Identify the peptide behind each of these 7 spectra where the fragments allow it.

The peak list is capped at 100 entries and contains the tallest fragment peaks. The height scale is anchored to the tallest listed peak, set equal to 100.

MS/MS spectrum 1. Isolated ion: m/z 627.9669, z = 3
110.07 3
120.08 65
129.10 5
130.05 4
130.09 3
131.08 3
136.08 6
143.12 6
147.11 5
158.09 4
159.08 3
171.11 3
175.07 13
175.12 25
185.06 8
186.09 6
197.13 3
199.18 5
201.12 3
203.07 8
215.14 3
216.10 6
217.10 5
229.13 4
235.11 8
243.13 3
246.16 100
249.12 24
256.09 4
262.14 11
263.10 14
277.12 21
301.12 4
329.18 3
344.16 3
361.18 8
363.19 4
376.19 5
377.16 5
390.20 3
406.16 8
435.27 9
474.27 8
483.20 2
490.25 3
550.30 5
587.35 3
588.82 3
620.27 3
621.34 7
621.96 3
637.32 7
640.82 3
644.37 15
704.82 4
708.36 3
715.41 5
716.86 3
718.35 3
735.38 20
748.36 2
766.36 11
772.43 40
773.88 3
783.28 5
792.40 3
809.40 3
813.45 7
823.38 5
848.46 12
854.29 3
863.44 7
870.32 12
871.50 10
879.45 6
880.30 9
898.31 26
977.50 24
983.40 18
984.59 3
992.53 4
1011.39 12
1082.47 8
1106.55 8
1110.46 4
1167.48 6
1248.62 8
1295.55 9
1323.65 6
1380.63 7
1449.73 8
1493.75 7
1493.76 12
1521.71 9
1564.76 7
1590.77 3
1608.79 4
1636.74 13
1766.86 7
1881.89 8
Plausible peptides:
1. DSADGIATELVGAGLLDAR + a calcium ion in place of two protons (+37.947 Da) (site open) (prob. 90%)
Observed mass: 1880.879 Da
Annotated peaks:
| m/z | ion |
|---|---|
| 246.16 | y2 |
| 772.43 | y8 |
| 898.31 | b9 |
| 175.12 | y1 |
| 983.40 | a10 |
| 644.37 | y6 |
| 1636.74 | b17 |
| 175.07 | a2 |
| 1493.76 | y15 |
| 1011.39 | b10 |
| 870.32 | a9 |
| 871.50 | y9 |
| 1295.55 | b14 |
| 880.30 | b9-H2O |
| 1521.71 | b16 |
| 1082.47 | a11 |
| 185.06 | b2-H2O |
| 474.27 | y4 |
| 1881.89 | prec |
| 203.07 | b2 |
| 361.18 | y3 |
| 1766.86 | y18 |
| 143.12 | internal GI-CO |
| 1323.65 | y13 |
| 186.09 | internal GAG |
| 1167.48 | b12 |
| 715.41 | y7 |
| 158.09 | y1-NH3 |
| 256.09 | b3-H2O |
| 1608.79 | y16 |
| 1110.46 | b11 |
| 229.13 | y2-NH3 |
| 1590.77 | y16-H2O |
| 621.96 | prec-H2O+++ |
| 344.16 | y3-NH3 |
| 587.35 | y5 |
| 984.59 | y10 |
| 131.08 | internal SA-CO |
| 171.11 | internal GI |
| 159.08 | internal SA |

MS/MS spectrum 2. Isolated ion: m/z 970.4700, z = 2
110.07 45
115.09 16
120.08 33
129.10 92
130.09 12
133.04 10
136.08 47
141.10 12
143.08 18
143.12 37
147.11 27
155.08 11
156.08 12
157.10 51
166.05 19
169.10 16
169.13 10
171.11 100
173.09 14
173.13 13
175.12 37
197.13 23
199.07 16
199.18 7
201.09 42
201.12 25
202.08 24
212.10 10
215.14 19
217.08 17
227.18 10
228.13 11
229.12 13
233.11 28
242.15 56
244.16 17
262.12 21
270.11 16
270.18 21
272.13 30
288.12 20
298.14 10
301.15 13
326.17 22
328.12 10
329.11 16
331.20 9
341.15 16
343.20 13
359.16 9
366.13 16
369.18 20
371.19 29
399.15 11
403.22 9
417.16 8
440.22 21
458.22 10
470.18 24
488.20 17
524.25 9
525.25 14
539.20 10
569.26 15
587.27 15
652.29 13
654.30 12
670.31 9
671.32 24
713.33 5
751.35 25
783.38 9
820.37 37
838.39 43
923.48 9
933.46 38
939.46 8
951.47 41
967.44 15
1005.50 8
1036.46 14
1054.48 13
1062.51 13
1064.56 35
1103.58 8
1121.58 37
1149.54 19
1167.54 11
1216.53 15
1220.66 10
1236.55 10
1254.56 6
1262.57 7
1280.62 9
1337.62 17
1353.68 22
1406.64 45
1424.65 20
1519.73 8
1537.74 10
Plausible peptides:
1. VAAESEPALHTC[Carbamidomethyl]ASLLGVD (prob. 90%)
Formula: C82H134N22O30S; Error: -5.3 ppm; Protein: Myosin heavy chain 95F isoform X1 (LOC118268178, A0A9R0D2Z9); Observed mass: 1938.925 Da
Annotated peaks:
| m/z | ion |
|---|---|
| 171.11 | b2 |
| 242.15 | b3 |
| 110.07 | immonium H |
| 1406.64 | b14-H2O |
| 143.12 | a2 |
| 272.13 | y3-H2O |
| 371.19 | b4 |
| 233.11 | y2 |
| 470.18 | internal HTC[Carbamidomethyl]A |
| 1353.68 | y13 |
| 440.22 | b5-H2O |
| 270.18 | internal LGV |
| 1424.65 | b14 |
| 288.12 | internal AES |
| 1337.62 | b13 |
| 270.11 | internal AES-H2O |
| 587.27 | b6 |
| 569.26 | b6-H2O |
| 343.20 | a4 |
| 1054.48 | y10-H2O |
| 133.04 | immonium C(cam) |
| 1537.74 | b15 |
| 298.14 | internal EPA |
| 458.22 | b5 |
| 403.22 | y4 |
| 359.16 | internal AAES |
| 1519.73 | b15-H2O |
| 417.16 | internal AESE |
| 1005.50 | b10 |

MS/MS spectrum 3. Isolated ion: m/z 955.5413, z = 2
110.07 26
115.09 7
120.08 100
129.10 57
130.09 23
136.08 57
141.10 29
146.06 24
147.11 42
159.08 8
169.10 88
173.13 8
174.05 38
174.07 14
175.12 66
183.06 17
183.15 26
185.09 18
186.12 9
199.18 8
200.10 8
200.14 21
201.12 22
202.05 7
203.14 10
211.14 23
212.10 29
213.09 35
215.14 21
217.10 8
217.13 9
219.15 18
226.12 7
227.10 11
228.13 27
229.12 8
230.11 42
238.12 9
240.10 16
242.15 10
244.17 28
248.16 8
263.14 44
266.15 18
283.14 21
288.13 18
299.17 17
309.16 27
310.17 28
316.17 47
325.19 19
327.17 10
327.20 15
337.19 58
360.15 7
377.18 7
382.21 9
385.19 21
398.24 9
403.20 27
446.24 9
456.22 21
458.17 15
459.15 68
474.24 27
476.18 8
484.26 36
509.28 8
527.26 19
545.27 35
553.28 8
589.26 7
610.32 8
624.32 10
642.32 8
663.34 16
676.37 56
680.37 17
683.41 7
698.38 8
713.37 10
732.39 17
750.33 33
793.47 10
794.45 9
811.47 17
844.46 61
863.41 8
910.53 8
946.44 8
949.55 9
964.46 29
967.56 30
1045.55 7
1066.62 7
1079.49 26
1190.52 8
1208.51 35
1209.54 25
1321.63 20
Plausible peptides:
1. QVVAQTALVGVPAPAFSAAL (prob. 98%)
Formula: C88H144N22O25; Error: +0.4 ppm; Observed mass: 1909.068 Da
Annotated peaks:
| m/z | ion |
|---|---|
| 120.08 | immonium F |
| 844.46 | y9 |
| 337.19 | internal PAPA |
| 676.37 | y7 |
| 316.17 | internal PAF |
| 230.11 | internal SAA |
| 545.27 | internal PAFSAA |
| 967.56 | b10 |
| 212.10 | internal SAA-H2O |
| 310.17 | b3-NH3 |
| 403.20 | internal PAFS |
| 474.24 | internal PAFSA |
| 228.13 | b2 |
| 200.14 | a2 |
| 325.19 | internal GVPA |
| 266.15 | internal PAP |
| 680.37 | b7-H2O |
| 299.17 | internal VAQ |
| 811.47 | b8 |
| 327.20 | b3 |
| 203.14 | y2 |
| 793.47 | b8-H2O |
| 398.24 | b4 |
| 949.55 | b10-H2O |
| 910.53 | b9 |
| 698.38 | b7 |
| 509.28 | b5-NH3 |
| 610.32 | b6-NH3 |
| 1066.62 | b11 |
| 377.18 | internal AFSA |

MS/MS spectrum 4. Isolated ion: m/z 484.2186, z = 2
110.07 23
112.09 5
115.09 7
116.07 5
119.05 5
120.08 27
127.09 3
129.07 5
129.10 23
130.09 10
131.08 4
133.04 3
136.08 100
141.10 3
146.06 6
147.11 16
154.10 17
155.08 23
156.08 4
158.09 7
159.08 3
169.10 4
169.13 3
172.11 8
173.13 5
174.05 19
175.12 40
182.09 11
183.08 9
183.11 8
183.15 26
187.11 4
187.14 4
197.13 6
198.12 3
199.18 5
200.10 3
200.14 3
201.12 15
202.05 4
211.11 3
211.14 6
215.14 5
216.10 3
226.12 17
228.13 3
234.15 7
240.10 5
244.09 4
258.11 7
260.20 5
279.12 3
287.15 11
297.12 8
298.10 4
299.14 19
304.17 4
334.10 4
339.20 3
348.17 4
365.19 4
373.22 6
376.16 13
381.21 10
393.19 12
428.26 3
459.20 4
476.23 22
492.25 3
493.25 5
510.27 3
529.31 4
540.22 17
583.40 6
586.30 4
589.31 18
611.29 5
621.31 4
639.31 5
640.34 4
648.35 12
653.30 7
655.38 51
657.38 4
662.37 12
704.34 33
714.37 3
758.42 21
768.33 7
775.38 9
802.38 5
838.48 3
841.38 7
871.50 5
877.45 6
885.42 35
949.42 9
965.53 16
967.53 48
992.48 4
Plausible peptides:
1. QADLM[Oxidation]W[Dioxidation]R (prob. 40%)
2. something unlisted (prob. 60%)
Observed mass: 966.423 Da
Annotated peaks:
| m/z | ion |
|---|---|
| 175.12 | y1 |
| 704.34 | y5-CH4SO |
| 476.23 | y3-CH4SO |
| 589.31 | y4-CH4SO |
| 540.22 | y3 |
| 376.16 | y2-NH3 |
| 393.19 | y2 |
| 182.09 | b2-H2O |
| 183.08 | b2-NH3 |
| 775.38 | y6-CH4SO |
| 172.11 | a2 |
| 297.12 | b3-H2O |
| 768.33 | y5 |
| 653.30 | y4 |
| 158.09 | y1-NH3 |
| 112.09 | immonium R-NH3 |
| 298.10 | b3-NH3 |
| 200.10 | b2 |

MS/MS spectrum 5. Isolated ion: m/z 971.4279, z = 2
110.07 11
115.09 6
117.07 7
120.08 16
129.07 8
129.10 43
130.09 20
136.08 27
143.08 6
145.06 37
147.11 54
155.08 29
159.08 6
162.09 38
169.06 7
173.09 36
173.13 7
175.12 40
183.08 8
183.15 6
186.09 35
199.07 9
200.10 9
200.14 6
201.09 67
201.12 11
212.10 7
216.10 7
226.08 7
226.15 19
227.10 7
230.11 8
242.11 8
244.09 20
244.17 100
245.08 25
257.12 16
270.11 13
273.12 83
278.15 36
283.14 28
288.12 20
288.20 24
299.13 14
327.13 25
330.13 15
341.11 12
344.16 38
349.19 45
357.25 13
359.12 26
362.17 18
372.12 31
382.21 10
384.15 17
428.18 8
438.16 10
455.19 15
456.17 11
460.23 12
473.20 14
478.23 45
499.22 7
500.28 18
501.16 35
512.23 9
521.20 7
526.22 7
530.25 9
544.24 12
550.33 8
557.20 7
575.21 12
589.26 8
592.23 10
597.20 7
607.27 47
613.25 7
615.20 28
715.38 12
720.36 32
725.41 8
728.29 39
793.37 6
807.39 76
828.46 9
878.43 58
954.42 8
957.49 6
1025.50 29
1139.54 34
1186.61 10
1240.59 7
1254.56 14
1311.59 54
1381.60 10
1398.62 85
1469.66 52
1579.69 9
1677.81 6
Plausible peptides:
1. AESGQASGN[Deamidated]NFASLEEAMK (prob. 95%)
Formula: C79H124N22O33S; Error: -0.5 ppm; Observed mass: 1940.841 Da
Annotated peaks:
| m/z | ion |
|---|---|
| 1398.62 | y13 |
| 273.12 | internal SGQ |
| 807.39 | y7 |
| 201.09 | b2 |
| 878.43 | y8 |
| 1311.59 | y12 |
| 147.11 | y1 |
| 1469.66 | y14 |
| 607.27 | y5 |
| 478.23 | y4 |
| 349.19 | y3 |
| 129.10 | y1-H2O |
| 344.16 | internal SGQA |
| 145.06 | internal SG |
| 173.09 | a2 |
| 278.15 | y2 |
| 186.09 | internal GQ |
| 1139.54 | y10 |
| 720.36 | y6 |
| 1025.50 | y9 |
| 327.13 | b4-H2O |
| 288.12 | b3 |
| 130.09 | y1-NH3 |
| 120.08 | immonium F |
| 257.12 | internal GQA |
| 455.19 | b5-H2O |
| 330.13 | internal EEA |
| 473.20 | b5 |
| 1254.56 | y11 |
| 270.11 | b3-H2O |
| 460.23 | y4-H2O |
| 544.24 | b6 |
| 456.17 | b5-NH3 |
| 201.12 | internal SL |
| 1381.60 | y13-NH3 |
| 200.10 | internal QA |
| 1579.69 | y15-H2O |
| 589.26 | y5-H2O |
| 183.08 | b2-H2O |
| 613.25 | b7-H2O |
| 526.22 | b6-H2O |
| 173.13 | internal SL-CO |
| 117.07 | internal SG-CO |
| 216.10 | internal ASG |
| 159.08 | internal AS |

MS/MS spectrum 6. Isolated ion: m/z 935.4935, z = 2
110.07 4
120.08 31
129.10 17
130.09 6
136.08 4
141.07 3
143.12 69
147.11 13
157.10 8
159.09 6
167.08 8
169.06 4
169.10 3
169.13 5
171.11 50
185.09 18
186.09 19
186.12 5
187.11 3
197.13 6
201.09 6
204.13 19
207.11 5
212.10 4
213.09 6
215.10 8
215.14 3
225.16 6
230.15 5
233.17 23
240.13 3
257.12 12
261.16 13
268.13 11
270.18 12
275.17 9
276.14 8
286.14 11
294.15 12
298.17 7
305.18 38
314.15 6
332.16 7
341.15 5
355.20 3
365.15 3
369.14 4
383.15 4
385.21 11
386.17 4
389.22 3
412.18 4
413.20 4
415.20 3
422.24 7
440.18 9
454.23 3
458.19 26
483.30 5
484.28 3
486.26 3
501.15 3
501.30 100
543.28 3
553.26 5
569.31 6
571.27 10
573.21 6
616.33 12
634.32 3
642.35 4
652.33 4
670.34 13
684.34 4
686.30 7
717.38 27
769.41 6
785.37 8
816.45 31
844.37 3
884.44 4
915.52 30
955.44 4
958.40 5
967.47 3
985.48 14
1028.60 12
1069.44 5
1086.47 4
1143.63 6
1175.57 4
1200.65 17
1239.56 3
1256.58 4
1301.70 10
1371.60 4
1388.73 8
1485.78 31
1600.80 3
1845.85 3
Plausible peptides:
1. GIVDPSTGDIVVTDPVTGK (prob. 99%)
Formula: C81H136N20O30; Error: -0.4 ppm; Observed mass: 1868.972 Da
Annotated peaks:
| m/z | ion |
|---|---|
| 501.30 | y5 |
| 143.12 | a2 |
| 171.11 | b2 |
| 305.18 | y3 |
| 816.45 | y8 |
| 1485.78 | y15 |
| 915.52 | y9 |
| 717.38 | y7 |
| 458.19 | internal PSTGD |
| 204.13 | y2 |
| 185.09 | internal PS |
| 129.10 | y1-H2O |
| 1200.65 | y12 |
| 670.34 | b7 |
| 147.11 | y1 |
| 616.33 | y6 |
| 270.18 | b3 |
| 1028.60 | y10 |
| 385.21 | b4 |
| 286.14 | internal PST |
| 268.13 | internal PST-H2O |
| 571.27 | internal PSTGDI |
| 1301.70 | y13 |
| 157.10 | internal PS-CO |
| 167.08 | internal PS-H2O |
| 1388.73 | y14 |
| 215.10 | internal VD |
| 298.17 | internal PVT |
| 1143.63 | y11 |
| 197.13 | internal PV |
| 213.09 | internal DP |
| 130.09 | y1-NH3 |
| 169.13 | internal PV-CO |
| 483.30 | y5-H2O |
| 186.12 | y2-H2O |
| 652.33 | b7-H2O |
| 642.35 | y13-H2O++ |
| 413.20 | internal VTDP |
| 355.20 | internal PVTG |
| 187.11 | y2-NH3 |
| 484.28 | y5-NH3 |
| 1600.80 | y16 |

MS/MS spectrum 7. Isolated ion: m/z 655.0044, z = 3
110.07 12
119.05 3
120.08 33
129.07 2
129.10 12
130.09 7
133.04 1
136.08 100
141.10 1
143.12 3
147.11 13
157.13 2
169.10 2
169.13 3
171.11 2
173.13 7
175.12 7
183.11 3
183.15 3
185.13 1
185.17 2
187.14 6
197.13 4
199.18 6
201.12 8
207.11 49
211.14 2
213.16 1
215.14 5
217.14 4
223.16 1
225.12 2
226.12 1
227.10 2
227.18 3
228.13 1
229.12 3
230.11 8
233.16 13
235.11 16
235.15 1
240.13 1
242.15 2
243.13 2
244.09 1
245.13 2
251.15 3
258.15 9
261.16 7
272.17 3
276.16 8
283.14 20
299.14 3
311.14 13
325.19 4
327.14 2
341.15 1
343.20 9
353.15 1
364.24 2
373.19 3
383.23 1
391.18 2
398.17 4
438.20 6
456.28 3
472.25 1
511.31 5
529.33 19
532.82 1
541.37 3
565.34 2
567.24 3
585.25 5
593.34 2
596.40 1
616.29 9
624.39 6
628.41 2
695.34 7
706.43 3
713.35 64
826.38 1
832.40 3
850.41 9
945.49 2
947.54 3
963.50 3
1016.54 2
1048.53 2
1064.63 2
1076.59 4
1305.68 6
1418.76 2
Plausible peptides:
1. AYYFLTQLLHPPQDEK (prob. 99%)
Formula: C93H135N21O26; Error: +1.4 ppm; Protein: UDP-glucose:glycoprotein glucosyltransferase (LOC118262403, A0A9R0CUB4); Observed mass: 1961.991 Da
Annotated peaks:
| m/z | ion |
|---|---|
| 136.08 | immonium Y |
| 713.35 | y6 |
| 207.11 | a2 |
| 120.08 | immonium F |
| 283.14 | internal YF-CO |
| 235.11 | b2 |
| 233.16 | internal FL-CO |
| 311.14 | internal YF |
| 147.11 | y1 |
| 110.07 | immonium H |
| 129.10 | y1-H2O |
| 258.15 | y2-H2O |
| 343.20 | internal LTQ |
| 850.41 | y7 |
| 616.29 | y5 |
| 276.16 | y2 |
| 230.11 | internal TQ |
| 130.09 | y1-NH3 |
| 695.34 | y6-H2O |
| 261.16 | internal FL |
| 187.14 | internal LT-CO |
| 438.20 | internal PPQD |
| 199.18 | internal LL-CO |
| 1305.68 | y11 |
| 215.14 | internal LT |
| 398.17 | b3 |
| 197.13 | internal LT-H2O |
| 325.19 | internal LTQ-H2O |
| 456.28 | internal LTQL |
| 251.15 | internal LH |
| 832.40 | y7-H2O |
| 963.50 | y8 |
| 227.18 | internal LL |
| 299.14 | internal YY-CO |
| 567.24 | internal PPQDE |
| 364.24 | internal LLH |
| 327.14 | internal YY |
| 1418.76 | y12 |
| 242.15 | internal QL |
| 391.18 | y3 |
| 244.09 | internal QD |
| 223.16 | internal LH-CO |
| 226.12 | internal PQ |
| 341.15 | internal PQD |

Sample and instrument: Organisms in this study: Spodoptera frugiperda and Trichoplusia ni. Cleavage enzyme: trypsin. Fragment m/z values are singly charged equivalents where a charge could be assigned, and as recorded otherwise.